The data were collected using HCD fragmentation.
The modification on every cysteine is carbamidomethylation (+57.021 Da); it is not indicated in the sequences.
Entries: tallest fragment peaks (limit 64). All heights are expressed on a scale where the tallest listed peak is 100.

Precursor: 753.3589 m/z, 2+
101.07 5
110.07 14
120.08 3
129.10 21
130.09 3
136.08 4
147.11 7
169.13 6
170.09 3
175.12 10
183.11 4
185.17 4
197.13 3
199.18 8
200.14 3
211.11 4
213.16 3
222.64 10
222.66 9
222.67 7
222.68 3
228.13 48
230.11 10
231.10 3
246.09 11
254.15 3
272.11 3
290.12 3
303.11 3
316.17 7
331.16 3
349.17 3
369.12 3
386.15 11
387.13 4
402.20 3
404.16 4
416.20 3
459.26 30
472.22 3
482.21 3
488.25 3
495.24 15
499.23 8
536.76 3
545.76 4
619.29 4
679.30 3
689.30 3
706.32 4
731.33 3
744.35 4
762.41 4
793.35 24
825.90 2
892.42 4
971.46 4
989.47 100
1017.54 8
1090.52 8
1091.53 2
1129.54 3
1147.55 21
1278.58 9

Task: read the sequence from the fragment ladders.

The neutral mass is 1504.703 Da for the 2+ precursor at m/z 753.3589.

y ions in order from the C-terminus, measured from water plus a proton (19.018):
y1 147.11: +128.09 = K
y ion 459.26: +312.15 = a gap that this step does not resolve
y ion 619.29: +160.03 = C(+57.02)
y ion 706.32: +87.03 = S
y ion 793.35: +87.03 = S
y ion 892.42: +99.07 = V
y ion 989.47: +97.05 = P
y ion 1090.52: +101.05 = T
y ion 1147.55: +57.03 = G
y ion 1278.58: +131.03 = M
Taking the last y ion from MH+ leaves 227.13 = tentatively A + R, or L/I + N, or Q + V, order unknown

With a proton (1.007) as the starting point, the b ladder from the N-terminus reads:
b2 228.13: +227.12 = tentatively A + R, or L/I + N, or Q + V, order unknown
b4 416.20: +188.07 = tentatively G + M, or S + T, order unknown

Result: [gap 227.12]MGTPVSSC[gap 312.15]K, incomplete where a mass is shown.

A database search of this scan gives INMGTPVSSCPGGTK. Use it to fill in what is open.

Gap 227.12 -> IN (227.127)
Gap 312.15 -> PGGT (312.143)
Its calculated mass is 1504.701 Da, and the precursor gives 1504.703.

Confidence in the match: 99%
Marked peaks: {"129.10": "y1-H2O", "130.09": "y1-NH3", "147.11": "y1", "169.13": "internal PV-CO", "197.13": "internal PV", "200.14": "a2", "211.11": "b2-NH3", "228.13": "b2", "246.09": "internal NM", "272.11": "internal MGT-H2O", "290.12": "internal MGT", "303.11": "internal NMG", "404.16": "internal NMGT", "416.20": "b4", "459.26": "y5", "495.24": "y10^2", "499.23": "b5-H2O", "536.76": "y11-H2O^2", "545.76": "y11^2", "619.29": "y6", "706.32": "y7", "744.35": "precursor-H2O^2", "793.35": "y8", "892.42": "y9", "971.46": "y10-H2O", "989.47": "y10", "1090.52": "y11", "1129.54": "y12-H2O", "1147.55": "y12", "1278.58": "y13"}